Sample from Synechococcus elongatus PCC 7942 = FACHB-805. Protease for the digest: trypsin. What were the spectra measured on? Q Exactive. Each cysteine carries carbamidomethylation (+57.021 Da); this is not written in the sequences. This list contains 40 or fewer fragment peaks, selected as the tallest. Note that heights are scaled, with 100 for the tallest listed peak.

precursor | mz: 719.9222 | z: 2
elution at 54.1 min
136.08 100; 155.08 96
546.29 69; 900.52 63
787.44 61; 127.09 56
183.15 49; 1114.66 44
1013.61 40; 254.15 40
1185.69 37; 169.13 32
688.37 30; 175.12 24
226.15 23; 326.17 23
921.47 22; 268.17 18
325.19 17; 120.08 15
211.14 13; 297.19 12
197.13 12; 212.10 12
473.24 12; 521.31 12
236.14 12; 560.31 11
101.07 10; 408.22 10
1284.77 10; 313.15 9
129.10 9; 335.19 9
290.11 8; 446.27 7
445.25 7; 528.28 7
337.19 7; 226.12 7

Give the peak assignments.
175.12: y1 +R, 446.27: y4 +GTL, 560.31: y5 +N, 688.37: y6 +Q, 787.44: y7 +V, 900.52: y8 +L, 1013.61: y9 +L, 1114.66: y10 +T, 1185.69: y11 +A, 1284.77: y12 +V, 155.08: b2 +GP, 254.15: b3 +V, 325.19: b4 +A, 236.14: b3-H2O, 408.22: b5-H2O, 521.31: b6-H2O, 127.09: a2, 226.15: a3, 297.19: a4, 169.13: internal PV-CO, 197.13: internal PV, 268.17: internal PVA, 101.07: Imm-Q

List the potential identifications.
GPVATLLVQNGTLR, confident

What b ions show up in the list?
b2, b3 and b4.

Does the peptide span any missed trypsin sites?
No.

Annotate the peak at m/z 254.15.
m/z 254.15: b3, the first 3 residues (GPV), charge 1+.

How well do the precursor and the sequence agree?
With a calculated m/z of 719.9225, the error comes to -0.4 ppm.